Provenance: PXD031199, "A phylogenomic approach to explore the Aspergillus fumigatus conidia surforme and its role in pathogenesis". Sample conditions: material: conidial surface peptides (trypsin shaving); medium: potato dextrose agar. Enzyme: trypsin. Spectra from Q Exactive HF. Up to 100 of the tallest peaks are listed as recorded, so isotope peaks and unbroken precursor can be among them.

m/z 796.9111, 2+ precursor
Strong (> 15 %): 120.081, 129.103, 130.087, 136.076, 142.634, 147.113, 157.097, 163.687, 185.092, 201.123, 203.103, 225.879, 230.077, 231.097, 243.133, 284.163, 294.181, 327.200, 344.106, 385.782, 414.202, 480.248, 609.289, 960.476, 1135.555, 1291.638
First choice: TTVGVANDLLEADFK (high)
Modifications: none
Formula: C70H113N17O25
Error: -1.1 ppm
Matched intensity: 66%
Cleavages seen: 6 of 14
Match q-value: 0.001
Observed mass: 1591.808 Da
Ion assignments:
- 120.081: imm F
- 129.103: y1-H2O
- 130.087: y1-NH3
- 147.113: y1
- 157.097: internal VG
- 185.092: b2-H2O
- 201.123: internal TV
- 203.103: b2
- 230.077: internal ND
- 243.133: internal LE
- 284.163: b3-H2O
- 294.181: y2
- 327.200: internal VGVA
- 480.248: y4
- 609.289: y5
- 1135.555: y10